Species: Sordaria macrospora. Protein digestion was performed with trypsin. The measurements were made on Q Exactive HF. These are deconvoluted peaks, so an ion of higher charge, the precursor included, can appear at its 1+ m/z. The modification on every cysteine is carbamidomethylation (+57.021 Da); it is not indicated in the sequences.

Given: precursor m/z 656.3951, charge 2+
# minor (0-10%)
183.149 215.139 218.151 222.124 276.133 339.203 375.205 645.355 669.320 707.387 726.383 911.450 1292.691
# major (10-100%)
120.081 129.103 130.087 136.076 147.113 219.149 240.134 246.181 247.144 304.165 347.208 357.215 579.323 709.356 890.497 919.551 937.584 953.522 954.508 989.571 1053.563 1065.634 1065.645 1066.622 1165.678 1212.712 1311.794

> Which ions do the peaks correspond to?
y1 +K at 147.113, y2 +V at 246.181, y8 at 937.584, y10 +GA at 1065.645, y11 +F at 1212.712, b2 +VF at 247.144, b3 +G at 304.165, b4 +A at 375.205, b9 at 953.522, b11 +IV at 1165.678, y1-H2O at 129.103, y1-NH3 at 130.087, a2 at 219.149, a4 at 347.208, int(FGA) at 276.133, int(GAPI) at 339.203, int(PIRPD) at 579.323, Imm-F at 120.081

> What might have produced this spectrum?
VFGAPIRPDIVK (99%)

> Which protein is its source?
Large ribosomal subunit protein uL4 C-terminal domain-containing protein (SMACR_02606, A0A8S9A057), residues 26 to 37.

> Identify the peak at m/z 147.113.
Assignment for m/z 147.113: y1, i.e. the last residue (K), charge 1+.